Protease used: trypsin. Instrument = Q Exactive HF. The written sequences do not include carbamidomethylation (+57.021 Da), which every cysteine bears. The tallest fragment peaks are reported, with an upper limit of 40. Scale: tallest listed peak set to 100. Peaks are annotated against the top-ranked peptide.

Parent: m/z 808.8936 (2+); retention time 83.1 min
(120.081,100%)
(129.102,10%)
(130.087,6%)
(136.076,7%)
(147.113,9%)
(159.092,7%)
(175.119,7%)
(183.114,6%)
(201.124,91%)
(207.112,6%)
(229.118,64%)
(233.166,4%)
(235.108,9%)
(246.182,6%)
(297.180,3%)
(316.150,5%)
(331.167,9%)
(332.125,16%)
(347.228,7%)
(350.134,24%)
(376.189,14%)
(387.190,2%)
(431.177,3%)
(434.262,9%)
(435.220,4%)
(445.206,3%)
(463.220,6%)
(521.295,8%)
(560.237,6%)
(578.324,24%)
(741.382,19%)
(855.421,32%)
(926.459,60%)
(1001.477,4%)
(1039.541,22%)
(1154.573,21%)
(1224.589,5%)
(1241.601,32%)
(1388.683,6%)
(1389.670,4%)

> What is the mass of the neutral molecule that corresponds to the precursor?
Multiplying (m/z − 1.00728) by 2 gives a neutral mass of 1615.773 Da.

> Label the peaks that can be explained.
120.081 is immonium F, 129.102 is y1-H2O, 130.087 is y1-NH3, 136.076 is immonium Y, 147.113 is y1, 201.124 is a2, 207.112 is int(FS-CO), 229.118 is b2, 235.108 is int(FS), 246.182 is y2, 316.150 is int(SDI), 332.125 is int(FSD-H2O), 347.228 is y3, 350.134 is int(FSD), 376.189 is b3, 387.190 is int(SDIA), 434.262 is y4, 445.206 is b4-H2O, 463.220 is b4, 521.295 is y5, 560.237 is b5-H2O, 741.382 is y7, 855.421 is y8, 926.459 is y9, 1039.541 is y10, 1154.573 is y11, 1224.589 is y12-NH3, 1241.601 is y12, 1388.683 is y13

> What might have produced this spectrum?
DLFSDIANYGSSTVK (prob. 99%)

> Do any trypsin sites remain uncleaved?
No missed cleavages.